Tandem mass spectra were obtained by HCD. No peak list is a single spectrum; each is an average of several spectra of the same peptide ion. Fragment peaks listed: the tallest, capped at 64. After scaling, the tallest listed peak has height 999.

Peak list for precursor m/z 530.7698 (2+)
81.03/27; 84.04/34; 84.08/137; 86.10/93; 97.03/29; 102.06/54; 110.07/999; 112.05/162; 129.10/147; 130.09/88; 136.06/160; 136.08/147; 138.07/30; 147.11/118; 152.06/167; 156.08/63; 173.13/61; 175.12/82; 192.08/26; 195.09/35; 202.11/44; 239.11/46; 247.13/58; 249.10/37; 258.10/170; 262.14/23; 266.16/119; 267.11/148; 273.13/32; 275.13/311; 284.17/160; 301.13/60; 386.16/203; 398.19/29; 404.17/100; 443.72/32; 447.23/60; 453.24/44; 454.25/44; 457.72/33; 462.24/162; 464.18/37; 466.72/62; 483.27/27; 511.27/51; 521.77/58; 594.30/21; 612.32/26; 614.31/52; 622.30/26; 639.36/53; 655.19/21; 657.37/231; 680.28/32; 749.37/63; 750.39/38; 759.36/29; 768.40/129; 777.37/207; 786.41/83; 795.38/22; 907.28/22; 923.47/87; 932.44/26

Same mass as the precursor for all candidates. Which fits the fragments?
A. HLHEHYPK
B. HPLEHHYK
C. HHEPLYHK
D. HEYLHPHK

Answer: C (HHEPLYHK).

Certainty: confident
Labelled peaks: 84.04 (E-H2O immonium) | 84.08 (K-NH3 immonium) | 86.10 (L/I immonium) | 102.06 (E immonium) | 110.07 (H immonium) | 129.10 (y1-H2O+) | 130.09 (y1-NH3+) | 136.08 (Y immonium) | 147.11 (y1+) | 239.11 (int(HE-CO)) | 247.13 (a2+) | 249.10 (int(HE-H2O)) | 266.16 (y2-H2O+) | 267.11 (int(HE)) | 273.13 (int(YH-CO)) | 275.13 (b2+) | 284.17 (y2+) | 301.13 (int(YH)) | 386.16 (b3-H2O+) | 404.17 (b3+) | 447.23 (y3+) | 453.24 (y7-H2O++) | 457.72 (b7++) | 462.24 (y7++) | 511.27 (int(PLYH)) | 521.77 (parent-H2O++) | 614.31 (b5+) | 657.37 (y5+) | 749.37 (a6+) | 750.39 (a6+ isotope) | 759.36 (b6-H2O+) | 768.40 (y6-H2O+) | 777.37 (b6+) | 786.41 (y6+) | 923.47 (y7+)